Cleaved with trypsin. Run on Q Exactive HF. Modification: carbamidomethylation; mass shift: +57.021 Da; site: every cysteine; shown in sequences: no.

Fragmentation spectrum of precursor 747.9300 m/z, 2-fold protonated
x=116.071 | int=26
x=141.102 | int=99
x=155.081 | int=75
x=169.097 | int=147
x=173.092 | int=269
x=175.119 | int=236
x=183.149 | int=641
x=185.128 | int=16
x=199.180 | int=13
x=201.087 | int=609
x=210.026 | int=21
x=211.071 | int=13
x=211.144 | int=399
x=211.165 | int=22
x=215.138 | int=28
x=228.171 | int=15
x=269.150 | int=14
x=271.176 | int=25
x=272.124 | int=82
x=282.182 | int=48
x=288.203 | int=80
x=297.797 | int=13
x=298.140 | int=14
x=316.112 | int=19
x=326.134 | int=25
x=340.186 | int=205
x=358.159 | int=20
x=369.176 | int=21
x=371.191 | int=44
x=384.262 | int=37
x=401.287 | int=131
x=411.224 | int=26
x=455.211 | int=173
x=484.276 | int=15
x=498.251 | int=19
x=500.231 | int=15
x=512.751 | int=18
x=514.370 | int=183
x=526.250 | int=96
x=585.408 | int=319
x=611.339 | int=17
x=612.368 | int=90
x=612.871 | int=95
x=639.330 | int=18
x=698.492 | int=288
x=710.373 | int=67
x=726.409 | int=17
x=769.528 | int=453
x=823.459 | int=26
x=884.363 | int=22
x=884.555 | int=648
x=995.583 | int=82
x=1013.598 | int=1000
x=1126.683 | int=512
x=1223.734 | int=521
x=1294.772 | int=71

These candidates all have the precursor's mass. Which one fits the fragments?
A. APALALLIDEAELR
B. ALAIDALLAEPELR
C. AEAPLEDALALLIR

C, AEAPLEDALALLIR. Matches among the b and y ions: 3 for A, 4 for B and 16 for C.

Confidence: 0.99
Identified fragments: internal AP-CO at 141.102, internal AP at 169.097, a2 at 173.092, y1 at 175.119, internal PL-CO at 183.149, internal AL at 185.128, b2 at 201.087, internal PL at 211.144, y2-NH3 at 271.176, b3 at 272.124, internal APL at 282.182, y2 at 288.203, internal EAP at 298.140, internal EDA at 316.112, internal PLE at 340.186, internal LED at 358.159, b4 at 369.176, internal DALA at 371.191, y3-NH3 at 384.262, y3 at 401.287, internal EAPL at 411.224, internal PLED at 455.211, y4 at 514.370, internal PLEDA at 526.250, y5 at 585.408, y11 2+ at 612.368, y11 2+ iso1 at 612.871, internal PLEDAL at 639.330, y6 at 698.492, y7 at 769.528, y8 at 884.555, y9-H2O at 995.583, y9 at 1013.598, y10 at 1126.683, y11 at 1223.734, y12 at 1294.772